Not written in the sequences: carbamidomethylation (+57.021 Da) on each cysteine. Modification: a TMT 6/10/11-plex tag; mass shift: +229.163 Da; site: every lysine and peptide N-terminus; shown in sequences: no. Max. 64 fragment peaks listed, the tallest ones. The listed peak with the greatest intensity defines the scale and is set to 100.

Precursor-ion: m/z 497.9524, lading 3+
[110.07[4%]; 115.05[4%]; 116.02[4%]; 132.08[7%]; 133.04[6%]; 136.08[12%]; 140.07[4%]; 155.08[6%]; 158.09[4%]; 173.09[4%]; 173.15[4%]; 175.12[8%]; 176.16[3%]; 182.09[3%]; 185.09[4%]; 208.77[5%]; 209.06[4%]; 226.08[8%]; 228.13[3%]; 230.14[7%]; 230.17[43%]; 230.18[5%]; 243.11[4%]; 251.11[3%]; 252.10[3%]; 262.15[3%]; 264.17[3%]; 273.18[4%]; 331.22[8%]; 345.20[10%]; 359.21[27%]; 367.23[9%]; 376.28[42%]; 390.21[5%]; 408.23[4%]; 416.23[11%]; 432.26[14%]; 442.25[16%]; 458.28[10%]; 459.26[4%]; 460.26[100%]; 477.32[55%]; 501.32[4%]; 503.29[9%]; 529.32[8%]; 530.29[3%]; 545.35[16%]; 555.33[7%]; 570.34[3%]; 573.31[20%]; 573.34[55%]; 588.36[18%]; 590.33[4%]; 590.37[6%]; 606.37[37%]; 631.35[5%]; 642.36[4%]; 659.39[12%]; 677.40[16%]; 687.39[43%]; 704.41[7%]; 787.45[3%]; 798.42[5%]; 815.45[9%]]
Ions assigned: LN internal (228.13) | tag ion (230.17) | NQ internal (243.11) | a1 (331.22) | b1 (359.21) | y1 (376.28) | a2 (432.26) | b2-H2O (442.25) | b2 (460.26) | y2 (477.32) | a3 (545.35) | b3-H2O (555.33) | b3 (573.34) | y3-H2O (588.36) | y3 (606.37) | y4-H2O (659.39) | y4 (677.40) | b4 (687.39) | y5-H2O (787.45) | b5-NH3 (798.42) | b5 (815.45)
Candidates:
* ETLNQAETK (0.99)
PTMs: only the fixed ones; Molecular formula: C58[13C]8H112N14[15N]2O22; Explained intensity: 68%; Bond coverage: 8 of 8; Taxon: Homo sapiens; Precursor neutral mass: 1490.835 Da; Order not fixed by the main ion series: none

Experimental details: Organism: Homo sapiens. Conditions of this sample: run type: fraction series; material: cells; fraction: 2. Enzymatic digestion was performed using trypsin. Recorded with HCD fragmentation (instrument: Q Exactive HF).